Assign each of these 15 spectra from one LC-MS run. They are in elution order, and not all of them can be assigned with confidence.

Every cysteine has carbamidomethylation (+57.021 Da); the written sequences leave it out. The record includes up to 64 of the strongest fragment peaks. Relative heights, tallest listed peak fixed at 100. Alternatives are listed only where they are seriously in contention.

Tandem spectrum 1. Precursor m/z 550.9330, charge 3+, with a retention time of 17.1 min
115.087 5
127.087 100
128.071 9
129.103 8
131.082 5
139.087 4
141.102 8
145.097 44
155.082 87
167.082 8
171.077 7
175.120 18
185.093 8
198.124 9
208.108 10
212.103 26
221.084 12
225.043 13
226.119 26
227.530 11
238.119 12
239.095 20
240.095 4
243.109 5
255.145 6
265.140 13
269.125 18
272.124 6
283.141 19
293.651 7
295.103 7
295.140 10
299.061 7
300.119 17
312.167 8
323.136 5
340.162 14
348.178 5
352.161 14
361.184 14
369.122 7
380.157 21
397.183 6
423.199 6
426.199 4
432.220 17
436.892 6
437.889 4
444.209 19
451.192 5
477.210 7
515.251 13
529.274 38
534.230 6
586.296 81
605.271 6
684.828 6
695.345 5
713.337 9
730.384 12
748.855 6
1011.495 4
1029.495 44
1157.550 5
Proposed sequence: unknown

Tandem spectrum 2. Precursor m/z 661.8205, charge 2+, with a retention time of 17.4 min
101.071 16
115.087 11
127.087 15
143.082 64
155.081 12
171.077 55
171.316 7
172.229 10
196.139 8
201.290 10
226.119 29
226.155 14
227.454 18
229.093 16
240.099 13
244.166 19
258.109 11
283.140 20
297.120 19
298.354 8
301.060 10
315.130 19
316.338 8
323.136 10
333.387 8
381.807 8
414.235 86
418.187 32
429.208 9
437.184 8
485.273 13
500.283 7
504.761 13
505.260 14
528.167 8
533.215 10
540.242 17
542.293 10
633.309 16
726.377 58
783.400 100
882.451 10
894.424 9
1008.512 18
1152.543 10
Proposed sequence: GP(ox)SGPQGPSGAP(ox)GPK
Conf.: likely
Also possible: none found
Marked peaks: y2 +PK 244.166 | y4 +P(ox)G 414.235 | y5 +A 485.273 | y6 +G 542.293 | y8 +PS 726.377 | y9 +G 783.400 | y11 +PQ 1008.512 | y11(2+) 504.761 | y14(2+) +P(ox)SG 633.309 | b2 +GP(ox) 171.077 | b3 +S 258.109 | b4 +G 315.130 | b6 +PQ 540.242 | y2-H2O 226.155 | y10-NH3 894.424 | b3-H2O 240.099 | b4-H2O 297.120 | a2 143.082 | internal GP-CO 127.087 | internal GP 155.081 | internal PQ 226.119 | internal GPQ 283.140 | imm. Q 101.071 | y11(2+) iso1 505.260

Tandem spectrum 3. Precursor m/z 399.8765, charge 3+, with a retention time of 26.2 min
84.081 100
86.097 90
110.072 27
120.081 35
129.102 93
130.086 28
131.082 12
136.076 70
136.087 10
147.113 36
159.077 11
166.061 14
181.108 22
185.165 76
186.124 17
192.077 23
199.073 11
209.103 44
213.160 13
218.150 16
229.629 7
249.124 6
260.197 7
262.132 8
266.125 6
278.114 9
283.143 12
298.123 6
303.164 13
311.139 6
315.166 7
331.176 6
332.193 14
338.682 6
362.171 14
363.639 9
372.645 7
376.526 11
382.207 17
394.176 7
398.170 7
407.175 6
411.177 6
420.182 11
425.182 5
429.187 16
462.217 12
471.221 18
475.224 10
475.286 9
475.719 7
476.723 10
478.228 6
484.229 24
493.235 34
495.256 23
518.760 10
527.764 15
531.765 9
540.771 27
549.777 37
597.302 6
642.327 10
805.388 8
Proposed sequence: VLSAADKTNIK with a calcium ion in place of two protons (+37.947 Da) (unlocalised)
Conf.: probable
Also possible: none found
Marked peaks: y1 +K 147.113 | y2 +I 260.197 | y4 +TN 475.286 | y9(2+) 493.235 | y10(2+) +L 549.777 | b2 +VL 213.160 | b7(2+) 362.171 | y1-H2O 129.102 | y1-NH3 130.086 | y9-H2O(2+) 484.229 | y10-H2O(2+) 540.771 | a2 185.165 | imm. K-NH3 84.081 | imm. L/I 86.097

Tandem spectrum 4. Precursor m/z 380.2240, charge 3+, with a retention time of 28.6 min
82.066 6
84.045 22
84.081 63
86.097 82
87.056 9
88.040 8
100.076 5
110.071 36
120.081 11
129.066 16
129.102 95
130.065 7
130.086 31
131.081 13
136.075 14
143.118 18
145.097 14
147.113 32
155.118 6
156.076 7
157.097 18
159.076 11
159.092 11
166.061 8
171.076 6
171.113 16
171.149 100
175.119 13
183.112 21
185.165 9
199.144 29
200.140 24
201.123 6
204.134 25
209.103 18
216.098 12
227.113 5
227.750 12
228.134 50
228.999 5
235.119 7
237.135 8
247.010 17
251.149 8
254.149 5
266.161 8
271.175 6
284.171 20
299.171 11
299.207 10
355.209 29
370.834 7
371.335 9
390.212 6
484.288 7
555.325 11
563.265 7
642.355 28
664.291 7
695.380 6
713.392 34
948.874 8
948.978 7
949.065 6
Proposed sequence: not identified

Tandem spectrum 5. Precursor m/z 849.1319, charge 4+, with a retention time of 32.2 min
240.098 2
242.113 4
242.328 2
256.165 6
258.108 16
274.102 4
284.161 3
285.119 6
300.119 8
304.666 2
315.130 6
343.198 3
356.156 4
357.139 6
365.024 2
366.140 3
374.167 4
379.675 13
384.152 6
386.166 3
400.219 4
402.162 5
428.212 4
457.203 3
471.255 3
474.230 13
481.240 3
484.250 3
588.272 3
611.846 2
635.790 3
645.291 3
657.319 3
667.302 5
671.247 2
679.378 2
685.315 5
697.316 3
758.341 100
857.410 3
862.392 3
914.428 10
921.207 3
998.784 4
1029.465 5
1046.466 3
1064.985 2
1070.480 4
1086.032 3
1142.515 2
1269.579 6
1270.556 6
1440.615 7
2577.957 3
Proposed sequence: GEAGSP(ox)GIP(ox)GPKGEDGKDGSP(ox)GEP(ox)GANGVP(ox)GNP(ox)GER
Conf.: unlikely
Also possible: none found
Marked peaks: y4 474.230 | y5 +N 588.272 | y6 +G 645.291 | y7 +P(ox) 758.341 | y7(2+) 379.675 | y8 +V 857.410 | y9 +G 914.428 | y13 1269.579 | b3 +GEA 258.108 | b4 +G 315.130 | b5 +S 402.162 | b8 +P(ox)GI 685.315 | y4-NH3 457.203 | b3-H2O 240.098 | b5-H2O 384.152 | b8-H2O 667.302 | a5 374.167 | a8 657.319 | internal P(ox)GA 242.113 | internal P(ox)GI 284.161 | internal P(ox)GN 285.119 | internal P(ox)GE 300.119 | internal P(ox)GAN 356.156 | internal GEP(ox)G 357.139

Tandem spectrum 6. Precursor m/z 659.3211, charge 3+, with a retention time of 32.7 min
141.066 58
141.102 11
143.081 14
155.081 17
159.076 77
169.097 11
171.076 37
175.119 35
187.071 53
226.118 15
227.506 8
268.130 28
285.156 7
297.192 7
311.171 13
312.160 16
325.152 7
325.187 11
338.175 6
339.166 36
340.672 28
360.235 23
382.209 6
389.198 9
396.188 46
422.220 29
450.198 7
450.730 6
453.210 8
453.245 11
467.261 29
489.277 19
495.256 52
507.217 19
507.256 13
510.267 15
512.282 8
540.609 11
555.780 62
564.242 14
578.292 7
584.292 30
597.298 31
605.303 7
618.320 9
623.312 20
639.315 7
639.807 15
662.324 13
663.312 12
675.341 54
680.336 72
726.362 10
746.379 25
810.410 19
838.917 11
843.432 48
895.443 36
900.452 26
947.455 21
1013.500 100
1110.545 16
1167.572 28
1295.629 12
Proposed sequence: GEP(ox)GPAGVQGPP(ox)GPAGEEGKR
Conf.: probable
Also possible: none found
Modifications: oxidation on P3 and oxidation on P12
Chemical formula: C82H130N26O31
Mass error: +1.0 ppm
Bond coverage: 16 of 20
Source protein: Collagen alpha-1(I) chain (Col1a1, P02454)
Marked peaks: y1 +R 175.119 | y3 +GK 360.235 | y4 +E 489.277 | y5 +E 618.320 | y6 +G 675.341 | y6(2+) 338.175 | y7 +A 746.379 | y8 +P 843.432 | y8(2+) 422.220 | y9 +G 900.452 | y9(2+) 450.730 | y10 +P(ox) 1013.500 | y10(2+) 507.256 | y11 +P 1110.545 | y11(2+) 555.780 | y12 +G 1167.572 | y12(2+) 584.292 | y13 +Q 1295.629 | y15(2+) +GV 726.362 | y17(2+) +PA 810.410 | y18(2+) +G 838.917 | y19(2+) +P(ox) 895.443 | y19(3+) 597.298 | b2 +GE 187.071 | y13-H2O(2+) 639.315 | y13-NH3(2+) 639.807 | b6-H2O 507.217 | b7-H2O 564.242 | b8-H2O 663.312 | a2 159.076 | internal PA-CO 141.102 | internal P(ox)G-CO 143.081 | internal GP 155.081 | internal PA 169.097 | internal P(ox)G 171.076 | internal GPA 226.118 | internal P(ox)GP 268.130 | internal GVQ 285.156 | internal GPP(ox)G 325.152 | internal PAGV 325.187 | internal P(ox)GPA 339.166 | internal VQGP 382.209 | internal QGPP(ox) 396.188 | internal PAGVQ 453.245 | internal P(ox)GPAGV 495.256 | internal PAGVQG 510.267

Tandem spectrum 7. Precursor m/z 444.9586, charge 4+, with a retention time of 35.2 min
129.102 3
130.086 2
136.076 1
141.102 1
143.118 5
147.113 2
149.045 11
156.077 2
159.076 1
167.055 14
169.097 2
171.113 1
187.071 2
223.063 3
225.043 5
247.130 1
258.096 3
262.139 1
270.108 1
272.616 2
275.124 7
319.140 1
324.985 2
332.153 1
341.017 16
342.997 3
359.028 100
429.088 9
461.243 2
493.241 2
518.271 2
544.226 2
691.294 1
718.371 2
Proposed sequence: HHPGDFTPAM(ox)HASLDK
Conf.: likely
Also possible: HHPGDFTP(ox)AMHASLDK [unlikely]
These differ only in where the modification sits.
Marked peaks under the best match: y1 +K 147.113 | y2 +D 262.139 | y9(2+) 493.241 | b2 +HH 275.124 | b5 +PGD 544.226 | b5(2+) 272.616 | b6 +F 691.294 | y1-H2O 129.102 | y1-NH3 130.086 | y9-CH4SO(2+) 461.243 | a2 247.130

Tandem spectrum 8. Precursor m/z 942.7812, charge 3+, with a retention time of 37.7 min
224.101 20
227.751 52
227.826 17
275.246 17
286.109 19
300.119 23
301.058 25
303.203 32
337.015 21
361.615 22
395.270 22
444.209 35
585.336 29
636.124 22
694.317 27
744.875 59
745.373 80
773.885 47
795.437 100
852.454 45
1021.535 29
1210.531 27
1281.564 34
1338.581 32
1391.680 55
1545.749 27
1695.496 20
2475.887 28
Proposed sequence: GAP(ox)GEKGEGGP(ox)P(ox)GAAGPP(ox)GGSGPAGPP(ox)GPQGVK
Conf.: unlikely
Also possible: none found
Marked peaks: y3 +GVK 303.203 | y6 +GPQ 585.336 | y8 +PP(ox) 795.437 | y9 +G 852.454 | y16 1391.680 | y17(2+) +P 744.875 | y18 +G 1545.749 | b14 1210.531 | b15 +A 1281.564 | b16 +G 1338.581 | b3-H2O 224.101 | internal P(ox)GE 300.119 | internal EKGE 444.209 | y17(2+) iso1 745.373

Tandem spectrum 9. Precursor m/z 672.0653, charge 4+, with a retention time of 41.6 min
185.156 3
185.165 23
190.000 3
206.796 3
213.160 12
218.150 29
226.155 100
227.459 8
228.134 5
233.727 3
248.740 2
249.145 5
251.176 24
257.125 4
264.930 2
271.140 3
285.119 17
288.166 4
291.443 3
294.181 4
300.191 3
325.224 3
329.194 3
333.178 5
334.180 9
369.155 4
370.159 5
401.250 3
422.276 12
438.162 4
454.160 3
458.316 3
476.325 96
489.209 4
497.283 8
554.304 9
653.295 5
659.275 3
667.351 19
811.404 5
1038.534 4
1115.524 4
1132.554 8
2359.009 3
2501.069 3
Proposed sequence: GFP(ox)GNP(ox)GPP(ox)GSP(ox)GAAGHQGAVGSP(ox)GPAGPR
Conf.: unlikely
Also possible: none found
Marked peaks: y3 +GPR 329.194 | y5 +PA 497.283 | y5(2+) 249.145 | y6 +G 554.304 | y7 +P(ox) 667.351 | y7(2+) 334.180 | y9 +GS 811.404 | y12 +GAV 1038.534 | b5 489.209 | b7 +P(ox)G 659.275

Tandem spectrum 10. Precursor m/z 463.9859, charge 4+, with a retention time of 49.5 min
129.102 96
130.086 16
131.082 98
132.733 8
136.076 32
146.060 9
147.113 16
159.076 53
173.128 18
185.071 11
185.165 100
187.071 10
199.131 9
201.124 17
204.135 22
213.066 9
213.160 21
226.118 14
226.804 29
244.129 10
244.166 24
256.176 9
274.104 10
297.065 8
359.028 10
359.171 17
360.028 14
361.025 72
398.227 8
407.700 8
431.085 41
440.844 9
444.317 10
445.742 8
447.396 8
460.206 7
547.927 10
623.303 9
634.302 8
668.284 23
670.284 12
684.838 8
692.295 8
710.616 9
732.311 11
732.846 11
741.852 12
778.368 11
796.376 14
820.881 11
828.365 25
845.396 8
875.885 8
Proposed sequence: VLSADDKTNIKNCW(kyn)GK
Conf.: possible
Also possible: none found
Marked peaks: y1 +K 147.113 | y2 +G 204.135 | y5 +NCW(kyn) 668.284 | y6 +K 796.376 | y12(2+) 741.852 | y14(2+) +SA 820.881 | b2 +VL 213.160 | y1-H2O 129.102 | y1-NH3 130.086 | y12-H2O(2+) 732.846 | b15-NH3(2+) 845.396 | a2 185.165 | internal SAD 274.104 | internal DDKT 460.206

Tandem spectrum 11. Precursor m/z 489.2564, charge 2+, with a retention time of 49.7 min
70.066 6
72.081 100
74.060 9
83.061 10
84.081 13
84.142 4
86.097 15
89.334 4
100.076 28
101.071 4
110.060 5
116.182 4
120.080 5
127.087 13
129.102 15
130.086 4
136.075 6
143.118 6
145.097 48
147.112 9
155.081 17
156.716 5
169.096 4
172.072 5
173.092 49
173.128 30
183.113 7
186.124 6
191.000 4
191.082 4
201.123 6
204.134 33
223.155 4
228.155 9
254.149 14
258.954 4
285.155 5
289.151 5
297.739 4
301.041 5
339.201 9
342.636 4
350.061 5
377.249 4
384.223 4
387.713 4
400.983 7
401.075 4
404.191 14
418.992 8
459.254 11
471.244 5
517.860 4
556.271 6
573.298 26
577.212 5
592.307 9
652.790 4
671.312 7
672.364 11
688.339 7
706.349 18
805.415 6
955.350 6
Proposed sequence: ATVNGLW(diox)GK
Conf.: probable
Also possible: none found
Modifications: dioxidation on W7
Chemical formula: C43H68N12O14
Mass error: +0.5 ppm
Bond coverage: 5 of 8
Marked peaks: y1 +K 147.112 | y2 +G 204.134 | y5 +GLW(diox) 592.307 | y6 +N 706.349 | y7 +V 805.415 | b2 +AT 173.092 | y1-H2O 129.102 | y1-NH3 130.086 | y2-H2O 186.124 | y3-H2O 404.191 | b2-H2O 155.081 | b3-H2O 254.149 | a2 145.097 | internal NG 172.072 | internal TV-CO 173.128 | internal TV-H2O 183.113 | internal TV 201.123 | internal NGL 285.155 | internal VNGL 384.223 | imm. V 72.081 | imm. T 74.060 | imm. K-NH3 84.081 | imm. L/I 86.097

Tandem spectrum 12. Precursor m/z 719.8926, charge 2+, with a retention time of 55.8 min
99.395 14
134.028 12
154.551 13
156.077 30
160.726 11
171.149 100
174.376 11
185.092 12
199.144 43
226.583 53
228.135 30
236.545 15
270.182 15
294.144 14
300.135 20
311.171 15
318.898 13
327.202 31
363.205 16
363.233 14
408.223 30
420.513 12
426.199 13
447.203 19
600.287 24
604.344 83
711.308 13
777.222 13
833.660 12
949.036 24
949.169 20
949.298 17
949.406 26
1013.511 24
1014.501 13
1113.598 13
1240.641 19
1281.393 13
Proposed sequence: VVAGVASALAH(ox)KYH
Conf.: unlikely
Also possible: none found
Marked peaks: y1 +H 156.077 | y4 +H(ox)KY 600.287 | y9 1013.511 | y12 +AGV 1240.641 | b2 +VV 199.144 | b3 +A 270.182 | b4 +G 327.202 | a2 171.149 | internal VAG 228.135

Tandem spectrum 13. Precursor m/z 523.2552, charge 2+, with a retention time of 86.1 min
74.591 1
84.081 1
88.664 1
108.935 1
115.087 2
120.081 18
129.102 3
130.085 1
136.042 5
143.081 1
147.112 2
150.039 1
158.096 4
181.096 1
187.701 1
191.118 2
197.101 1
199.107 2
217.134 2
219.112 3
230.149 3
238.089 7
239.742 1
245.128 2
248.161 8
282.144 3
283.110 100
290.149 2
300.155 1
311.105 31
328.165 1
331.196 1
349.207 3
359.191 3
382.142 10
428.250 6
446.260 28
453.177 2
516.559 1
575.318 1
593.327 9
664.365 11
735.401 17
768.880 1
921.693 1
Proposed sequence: M(diox)FAAFPTTK
Conf.: probable
Also possible: none found
Modifications: dioxidation on M1
Chemical formula: C48H72N10O14S
Mass error: +0.8 ppm
Bond coverage: 7 of 8
Marked peaks: y1 +K 147.112 | y2 +T 248.161 | y3 +T 349.207 | y4 +P 446.260 | y5 +F 593.327 | y6 +A 664.365 | y7 +A 735.401 | b2 +M(diox)F 311.105 | b3 +A 382.142 | b4 +A 453.177 | y1-H2O 129.102 | y1-NH3 130.085 | y2-H2O 230.149 | y3-H2O 331.196 | y4-H2O 428.250 | y5-H2O 575.318 | a1 136.042 | a2 283.110 | internal AA-CO 115.087 | internal AA 143.081 | internal PT-H2O 181.096 | internal FA-CO 191.118 | internal PT 199.107 | internal FP-CO 217.134 | internal FA 219.112 | internal FP 245.128 | internal PTT-H2O 282.144 | internal FAA 290.149 | internal PTT 300.155 | imm. K-NH3 84.081 | imm. F 120.081

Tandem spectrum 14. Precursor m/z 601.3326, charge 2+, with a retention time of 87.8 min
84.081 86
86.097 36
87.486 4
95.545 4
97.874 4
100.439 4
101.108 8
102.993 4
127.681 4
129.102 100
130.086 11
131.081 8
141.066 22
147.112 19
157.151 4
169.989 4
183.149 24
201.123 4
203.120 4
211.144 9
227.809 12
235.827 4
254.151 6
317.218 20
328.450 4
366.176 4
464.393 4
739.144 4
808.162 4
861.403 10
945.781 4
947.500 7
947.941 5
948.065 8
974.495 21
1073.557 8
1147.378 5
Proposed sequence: KVINAFD(-h2o)DGLK
Conf.: possible
Also possible: KVINAFDD(-h2o)GLK [possible]
These differ only in where the modification sits.
Marked peaks under the best match: y1 +K 147.112 | y3 +GL 317.218 | y8 861.403 | y9 +I 974.495 | y10 +V 1073.557 | y1-H2O 129.102 | y1-NH3 130.086 | b2-NH3 211.144 | a1 101.108 | imm. K-NH3 84.081 | imm. L/I 86.097

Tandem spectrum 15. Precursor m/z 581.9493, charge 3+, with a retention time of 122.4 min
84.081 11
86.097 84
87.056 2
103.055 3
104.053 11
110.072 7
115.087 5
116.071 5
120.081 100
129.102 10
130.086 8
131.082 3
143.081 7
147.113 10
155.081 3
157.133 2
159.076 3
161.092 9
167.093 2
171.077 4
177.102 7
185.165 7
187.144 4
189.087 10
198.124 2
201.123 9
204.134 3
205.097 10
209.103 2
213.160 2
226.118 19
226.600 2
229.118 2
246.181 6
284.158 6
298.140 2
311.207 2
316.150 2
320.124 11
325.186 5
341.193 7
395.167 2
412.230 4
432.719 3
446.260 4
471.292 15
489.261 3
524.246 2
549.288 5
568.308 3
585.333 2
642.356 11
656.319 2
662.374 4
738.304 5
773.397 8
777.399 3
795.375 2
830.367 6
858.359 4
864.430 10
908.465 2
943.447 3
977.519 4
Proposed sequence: unassigned

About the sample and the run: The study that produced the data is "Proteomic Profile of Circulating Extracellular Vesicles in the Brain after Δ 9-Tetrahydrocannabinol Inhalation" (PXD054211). The sample was taken from Rattus norvegicus. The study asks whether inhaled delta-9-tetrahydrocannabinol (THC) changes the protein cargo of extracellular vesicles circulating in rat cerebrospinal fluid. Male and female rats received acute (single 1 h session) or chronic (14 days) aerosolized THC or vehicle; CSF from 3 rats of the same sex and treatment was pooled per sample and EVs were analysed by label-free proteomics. The sample: strain: Wistar; material: cerebrospinal fluid extracellular vesicles; extract: size-exclusion EV isolation, RIPA lysis, tryptic digest. Proteins were digested with trypsin. The spectra were recorded on Q Exactive HF-X.